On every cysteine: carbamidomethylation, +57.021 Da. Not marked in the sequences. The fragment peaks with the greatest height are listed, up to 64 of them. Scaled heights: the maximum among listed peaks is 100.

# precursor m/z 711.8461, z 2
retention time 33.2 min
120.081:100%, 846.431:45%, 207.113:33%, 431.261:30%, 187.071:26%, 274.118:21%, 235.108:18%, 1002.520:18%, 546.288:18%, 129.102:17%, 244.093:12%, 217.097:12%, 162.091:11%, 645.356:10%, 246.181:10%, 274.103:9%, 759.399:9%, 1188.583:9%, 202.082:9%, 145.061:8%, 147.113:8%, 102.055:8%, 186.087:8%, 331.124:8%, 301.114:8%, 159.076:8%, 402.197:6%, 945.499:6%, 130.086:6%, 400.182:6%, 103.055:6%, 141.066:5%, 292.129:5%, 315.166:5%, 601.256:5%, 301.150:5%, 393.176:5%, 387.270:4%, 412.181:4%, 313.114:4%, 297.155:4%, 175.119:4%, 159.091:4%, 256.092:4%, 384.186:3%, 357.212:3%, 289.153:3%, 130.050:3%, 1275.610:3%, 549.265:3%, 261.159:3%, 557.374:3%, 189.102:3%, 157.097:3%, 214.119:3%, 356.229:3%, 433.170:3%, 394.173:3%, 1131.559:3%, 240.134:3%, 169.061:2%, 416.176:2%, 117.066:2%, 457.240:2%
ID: FSGEGVSNVDGQVK - 99%
Chemical formula: C60H95N17O23
Error: -0.7 ppm
Bonds covered: 12 of 13
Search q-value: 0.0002
Source protein: DUF1517 domain-containing protein (Synpcc7942_1059, Q31PD0)
Position in protein: 208-221
Assigned peaks:
* 102.055 = immonium E
* 117.066 = int(SG-CO)
* 120.081 = immonium F
* 129.102 = y(1)-H2O
* 130.086 = y(1)-NH3
* 145.061 = int(SG)
* 147.113 = y(1)
* 157.097 = int(GV)
* 159.076 = int(GE-CO)
* 169.061 = int(GE-H2O)
* 186.087 = int(GQ)
* 187.071 = int(GE)
* 202.082 = int(SN)
* 207.113 = a(2)
* 214.119 = int(NV)
* 217.097 = b(2)-H2O
* 235.108 = b(2)
* 244.093 = int(GEG)
* 246.181 = y(2)
* 256.092 = int(SGE-H2O)
* 274.103 = int(SGE)
* 274.118 = b(3)-H2O
* 292.129 = b(3)
* 301.114 = int(DGQ)
* 301.150 = int(VSN)
* 331.124 = int(SGEG)
* 356.229 = y(3)-H2O
* 357.212 = y(3)-NH3
* 400.182 = int(VDGQ)
* 416.176 = int(SNVD)
* 431.261 = y(4)
* 546.288 = y(5)
* 645.356 = y(6)
* 759.399 = y(7)
* 846.431 = y(8)
* 945.499 = y(9)
* 1002.520 = y(10)
* 1131.559 = y(11)
* 1188.583 = y(12)
* 1275.610 = y(13)

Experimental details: The sample comes from Synechococcus elongatus PCC 7942 = FACHB-805. Recorded for this sample: strain: PCC 7942; material: isolated thylakoid membranes; genotype: wild type; medium: BG11; treatment: growth light (40 µmol photons m-2 s-1); time: 14 days. The peptides come from proteins digested with trypsin. Spectra were acquired on Q Exactive.